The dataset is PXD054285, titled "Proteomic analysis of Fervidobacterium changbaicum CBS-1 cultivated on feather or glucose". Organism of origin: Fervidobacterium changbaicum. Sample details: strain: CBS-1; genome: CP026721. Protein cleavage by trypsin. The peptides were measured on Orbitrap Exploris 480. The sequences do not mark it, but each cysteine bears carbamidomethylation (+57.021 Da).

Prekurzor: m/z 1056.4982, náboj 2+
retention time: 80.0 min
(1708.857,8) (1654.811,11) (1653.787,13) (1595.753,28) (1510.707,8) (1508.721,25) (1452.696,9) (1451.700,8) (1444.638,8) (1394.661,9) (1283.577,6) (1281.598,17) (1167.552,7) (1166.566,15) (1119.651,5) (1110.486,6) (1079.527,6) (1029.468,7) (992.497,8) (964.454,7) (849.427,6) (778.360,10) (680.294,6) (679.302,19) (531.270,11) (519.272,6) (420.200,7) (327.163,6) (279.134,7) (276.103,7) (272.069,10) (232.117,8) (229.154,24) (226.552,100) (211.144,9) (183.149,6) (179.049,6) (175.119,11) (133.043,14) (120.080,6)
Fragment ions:
y1 +R 175.119
y3 +MN 420.200
y4 +V 519.272
y5 +C 679.302
y6 +V 778.360
y8 +TL 992.497
y9 +S 1079.527
y10 +S 1166.566
y11 +D 1281.598
y12 +L 1394.661
y13 +G 1451.700
y14 +G 1508.721
y15 +S 1595.753
y16 +L 1708.857
C(cam) immonium 133.043
y13 13C 1452.696
Leading candidate: VGSCLSGGLDSSTLVCVMNR
Assignment confidence: 99%
PTMs: only the fixed ones
Formula: C84H146N26O31S3
Monoisotopic mass: 2110.9809 Da
Cleavages seen: 14 of 19
Taxon: Fervidobacterium changbaicum
Observed mass: 2110.982 Da
Stretches of unproven order: V1-C4, T13-L14, M18-N19